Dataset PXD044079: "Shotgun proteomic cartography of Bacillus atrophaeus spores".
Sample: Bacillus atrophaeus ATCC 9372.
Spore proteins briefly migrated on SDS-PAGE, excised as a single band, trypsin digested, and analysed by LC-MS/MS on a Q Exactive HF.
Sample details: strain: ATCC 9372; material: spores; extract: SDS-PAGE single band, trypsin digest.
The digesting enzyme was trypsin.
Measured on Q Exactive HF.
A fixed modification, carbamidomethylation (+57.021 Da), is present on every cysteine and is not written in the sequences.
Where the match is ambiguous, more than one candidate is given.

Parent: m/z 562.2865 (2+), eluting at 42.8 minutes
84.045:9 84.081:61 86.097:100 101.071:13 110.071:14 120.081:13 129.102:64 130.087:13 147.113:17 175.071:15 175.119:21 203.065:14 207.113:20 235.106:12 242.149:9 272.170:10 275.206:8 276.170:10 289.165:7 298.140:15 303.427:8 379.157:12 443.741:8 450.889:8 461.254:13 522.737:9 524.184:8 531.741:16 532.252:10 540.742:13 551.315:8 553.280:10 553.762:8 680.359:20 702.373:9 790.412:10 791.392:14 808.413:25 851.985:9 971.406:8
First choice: DSLQEEFKK 99%
Molecular formula: C49H78N12O18; Calculated monoisotopic mass: 1122.5557 Da; Mass error: +2.4 ppm; Intensity explained: 69%; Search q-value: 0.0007; Stretches of unproven order: D1-S2, E6-F7
Peak labels: 84.045 [imm(E-18)], 84.081 [imm(K-17)], 86.097 [imm(L/I)], 101.071 [imm(Q)], 120.081 [imm(F)], 129.102 [y1-18], 130.087 [y1-17], 147.113 [y1], 175.071 [a2], 203.065 [b2], 242.149 [internal LQ], 275.206 [y2], 276.170 [internal FK], 298.140 [b3-18], 461.254 [y7(2+)], 551.315 [y4], 553.280 [prec-18(2+)], 680.359 [y5], 790.412 [y6-18], 791.392 [y6-17], 808.413 [y6]